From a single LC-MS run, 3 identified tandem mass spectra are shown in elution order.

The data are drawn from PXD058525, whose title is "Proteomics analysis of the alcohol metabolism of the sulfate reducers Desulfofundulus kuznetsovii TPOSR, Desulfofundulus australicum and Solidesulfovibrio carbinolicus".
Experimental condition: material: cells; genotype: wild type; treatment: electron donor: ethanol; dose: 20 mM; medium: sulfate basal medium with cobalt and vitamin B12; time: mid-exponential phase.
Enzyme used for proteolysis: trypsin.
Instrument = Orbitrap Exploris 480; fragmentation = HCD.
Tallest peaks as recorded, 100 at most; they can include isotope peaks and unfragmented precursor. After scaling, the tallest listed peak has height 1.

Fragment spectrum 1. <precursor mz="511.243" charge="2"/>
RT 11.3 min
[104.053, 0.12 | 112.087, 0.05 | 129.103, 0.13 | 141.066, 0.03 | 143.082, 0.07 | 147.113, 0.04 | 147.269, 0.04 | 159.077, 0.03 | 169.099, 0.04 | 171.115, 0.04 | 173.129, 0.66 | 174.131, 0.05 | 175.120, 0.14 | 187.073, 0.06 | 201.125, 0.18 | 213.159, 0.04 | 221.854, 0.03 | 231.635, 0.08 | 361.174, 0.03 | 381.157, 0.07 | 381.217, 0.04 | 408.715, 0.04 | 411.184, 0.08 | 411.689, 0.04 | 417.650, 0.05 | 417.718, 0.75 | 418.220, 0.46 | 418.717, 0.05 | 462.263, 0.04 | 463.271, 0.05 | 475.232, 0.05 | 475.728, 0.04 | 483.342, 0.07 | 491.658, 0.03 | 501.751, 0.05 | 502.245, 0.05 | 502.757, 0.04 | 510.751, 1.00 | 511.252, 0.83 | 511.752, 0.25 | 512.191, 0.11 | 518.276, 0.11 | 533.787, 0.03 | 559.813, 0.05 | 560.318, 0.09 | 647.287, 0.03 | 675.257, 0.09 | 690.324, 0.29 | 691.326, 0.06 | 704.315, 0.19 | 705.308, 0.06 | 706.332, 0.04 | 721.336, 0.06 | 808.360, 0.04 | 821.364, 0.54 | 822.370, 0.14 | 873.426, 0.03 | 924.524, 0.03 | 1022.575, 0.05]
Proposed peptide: SLMGDHAYK
Conf.: probable
Modified residues: none | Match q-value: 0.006 | Source protein: 3-oxoacyl-[acyl-carrier-protein] synthase 2 (fabF, A0A4P6HHG3)
Assignments: 147.113 -> y1, 381.217 -> y3, 518.276 -> y4, 690.324 -> y6, 821.364 -> y7, 411.184 -> y7++, 201.125 -> b2, 129.103 -> y1-H2O, 173.129 -> a2, 502.245 -> prec-H2O++, 104.053 -> immonium M, 174.131 -> a2 13C, 411.689 -> y7++ 13C, 691.326 -> y6 13C, 822.370 -> y7 13C

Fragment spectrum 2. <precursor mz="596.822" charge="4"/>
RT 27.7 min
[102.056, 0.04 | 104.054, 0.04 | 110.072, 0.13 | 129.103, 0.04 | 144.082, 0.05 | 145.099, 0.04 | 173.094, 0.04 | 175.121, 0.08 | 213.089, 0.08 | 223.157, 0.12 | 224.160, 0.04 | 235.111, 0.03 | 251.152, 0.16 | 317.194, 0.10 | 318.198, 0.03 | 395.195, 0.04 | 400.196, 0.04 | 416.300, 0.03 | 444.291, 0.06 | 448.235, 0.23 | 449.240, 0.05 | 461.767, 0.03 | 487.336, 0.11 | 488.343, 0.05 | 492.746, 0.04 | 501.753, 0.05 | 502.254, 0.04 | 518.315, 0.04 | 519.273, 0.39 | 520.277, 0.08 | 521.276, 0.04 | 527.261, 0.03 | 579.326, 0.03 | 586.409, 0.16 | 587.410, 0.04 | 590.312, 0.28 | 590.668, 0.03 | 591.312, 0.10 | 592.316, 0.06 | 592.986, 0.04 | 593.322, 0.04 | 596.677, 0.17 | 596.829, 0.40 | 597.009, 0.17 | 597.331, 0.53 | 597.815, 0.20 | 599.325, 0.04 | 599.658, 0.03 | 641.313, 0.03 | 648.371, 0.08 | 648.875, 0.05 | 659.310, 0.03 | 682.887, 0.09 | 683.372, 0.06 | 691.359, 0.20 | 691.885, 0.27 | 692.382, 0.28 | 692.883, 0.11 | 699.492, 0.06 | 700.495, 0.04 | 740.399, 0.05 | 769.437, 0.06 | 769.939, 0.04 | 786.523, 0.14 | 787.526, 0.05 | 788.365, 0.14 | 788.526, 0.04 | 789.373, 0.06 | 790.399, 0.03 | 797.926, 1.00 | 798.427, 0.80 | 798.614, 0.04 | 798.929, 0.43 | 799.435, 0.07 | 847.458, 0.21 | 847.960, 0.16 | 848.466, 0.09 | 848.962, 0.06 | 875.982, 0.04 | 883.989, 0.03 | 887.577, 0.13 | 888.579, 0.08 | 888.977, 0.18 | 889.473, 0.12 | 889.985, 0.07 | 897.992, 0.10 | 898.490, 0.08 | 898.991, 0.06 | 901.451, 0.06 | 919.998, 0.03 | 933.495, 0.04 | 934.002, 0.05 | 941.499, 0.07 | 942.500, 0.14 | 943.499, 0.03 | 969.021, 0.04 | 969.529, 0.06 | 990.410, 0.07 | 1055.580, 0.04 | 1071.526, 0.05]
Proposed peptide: DAGRPIVGRLPYSPDVTAAMAAR
Conf.: secure
Modified residues: none | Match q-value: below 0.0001 | Source protein: (4Fe-4S)-binding protein (C3Y92_04245, A0A4V0YQJ2)
Assignments: 175.121 -> y1, 317.194 -> y3, 448.235 -> y4, 519.273 -> y5, 590.312 -> y6, 691.359 -> y7, 501.753 -> y10++, 400.196 -> b4, 461.767 -> b9++, 518.315 -> b10++, 648.371 -> b12++, 691.885 -> b13++, 740.399 -> b14++, 797.926 -> b15++, 847.458 -> b16++, 897.992 -> b17++, 933.495 -> b18++, 969.021 -> b19++, 492.746 -> y10-H2O++, 1071.526 -> y11-H2O, 692.382 -> b7-NH3, 682.887 -> b13-H2O++, 683.372 -> b13-NH3++, 888.977 -> b17-H2O++, 145.099 -> internal TA-CO, 173.094 -> internal TA, 213.089 -> internal PD, 659.310 -> internal PYSPDV, 104.054 -> immonium M, 318.198 -> y3 13C, 449.240 -> y4 13C, 502.254 -> y10++ 13C, 520.277 -> y5 13C, 521.276 -> y5 13C2, 591.312 -> y6 13C, 592.316 -> y6 13C2, 593.322 -> y6 13C3, 648.875 -> b12++ 13C, 798.427 -> b15++ 13C, 798.929 -> b15++ 13C2, 799.435 -> b15++ 13C3, 847.960 -> b16++ 13C, 848.466 -> b16++ 13C2, 848.962 -> b16++ 13C3, 889.473 -> b17-H2O++ 13C, 898.490 -> b17++ 13C, 898.991 -> b17++ 13C2, 934.002 -> b18++ 13C, 969.529 -> b19++ 13C

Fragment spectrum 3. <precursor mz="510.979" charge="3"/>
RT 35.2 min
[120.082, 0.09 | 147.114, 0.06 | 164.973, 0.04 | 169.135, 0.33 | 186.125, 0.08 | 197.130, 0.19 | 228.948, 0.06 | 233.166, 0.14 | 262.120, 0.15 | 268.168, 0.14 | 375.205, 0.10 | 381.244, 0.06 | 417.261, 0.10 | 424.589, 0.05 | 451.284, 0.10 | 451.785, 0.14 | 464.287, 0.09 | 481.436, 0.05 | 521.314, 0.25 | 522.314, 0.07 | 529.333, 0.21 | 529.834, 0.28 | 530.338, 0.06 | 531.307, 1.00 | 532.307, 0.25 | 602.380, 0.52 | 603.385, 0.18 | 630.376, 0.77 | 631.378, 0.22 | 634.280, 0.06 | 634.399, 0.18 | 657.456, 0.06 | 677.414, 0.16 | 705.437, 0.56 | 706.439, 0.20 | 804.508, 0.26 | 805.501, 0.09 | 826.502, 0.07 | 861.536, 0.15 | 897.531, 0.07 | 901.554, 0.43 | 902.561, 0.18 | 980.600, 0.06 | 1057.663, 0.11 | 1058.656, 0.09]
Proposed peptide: RIFNVPVALGFGIK
Conf.: secure
Modified residues: none | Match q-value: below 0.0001 | Source protein: Tryptophan synthase alpha chain (trpA, A0A4P6HPG4)
Assignments: 147.114 -> y1, 464.287 -> y4, 521.314 -> y5, 634.399 -> y6, 705.437 -> y7, 804.508 -> y8, 901.554 -> y9, 451.284 -> y9++, 417.261 -> b3, 531.307 -> b4, 630.376 -> b5, 826.502 -> b7, 897.531 -> b8, 602.380 -> a5, 169.135 -> internal VP-CO, 197.130 -> internal VP, 262.120 -> internal FN, 268.168 -> internal PVA, 375.205 -> internal IFN, 120.082 -> immonium F, 522.314 -> y5 13C, 532.307 -> b4 13C, 603.385 -> a5 13C, 631.378 -> b5 13C, 706.439 -> y7 13C, 902.561 -> y9 13C